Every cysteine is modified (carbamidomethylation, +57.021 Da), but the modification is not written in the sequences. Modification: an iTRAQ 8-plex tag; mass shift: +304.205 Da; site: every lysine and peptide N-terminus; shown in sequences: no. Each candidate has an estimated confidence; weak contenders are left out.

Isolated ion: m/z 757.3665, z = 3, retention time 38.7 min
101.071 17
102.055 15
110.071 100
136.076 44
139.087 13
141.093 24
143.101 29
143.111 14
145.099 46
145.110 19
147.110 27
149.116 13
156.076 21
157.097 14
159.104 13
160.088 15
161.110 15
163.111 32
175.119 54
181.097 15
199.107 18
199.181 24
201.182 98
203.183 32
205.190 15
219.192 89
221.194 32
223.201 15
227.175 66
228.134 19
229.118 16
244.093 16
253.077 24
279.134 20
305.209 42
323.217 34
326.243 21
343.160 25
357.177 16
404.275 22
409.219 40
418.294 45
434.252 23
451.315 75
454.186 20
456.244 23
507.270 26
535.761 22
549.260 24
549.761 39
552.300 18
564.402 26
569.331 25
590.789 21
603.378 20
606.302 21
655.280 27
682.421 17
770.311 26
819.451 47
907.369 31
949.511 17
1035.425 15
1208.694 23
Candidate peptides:
1. LGQSEPTAFQHDMDAYR (near certain, 99%)
Formula: C91[13C]7H148N27[15N]O32S
Calculated monoisotopic mass: 2269.0740 Da
Bonds covered: 9 of 16
Protein: transketolase (C7M84_021151, A0A423SA92)
Position in protein: 187-203
Precursor neutral mass: 2269.078 Da
Stretches of unproven order: G2-Q3, S4-E5, P6-F9, M13-D14, A15-Y16
Marked peaks: 101.07 Imm-Q, 102.06 Imm-E, 110.07 Imm-H, 136.08 Imm-Y, 175.12 y1, 409.22 y3, 418.29 b1, 454.19 y7^2, 603.38 b3, 655.28 y5, 770.31 y6, 819.45 b5, 907.37 y7, 1035.43 y8

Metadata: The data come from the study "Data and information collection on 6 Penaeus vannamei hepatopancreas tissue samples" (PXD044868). The sample analysed here came from Penaeus vannamei. Protein cleavage by trypsin. Tandem mass spectra were obtained on Q Exactive HF.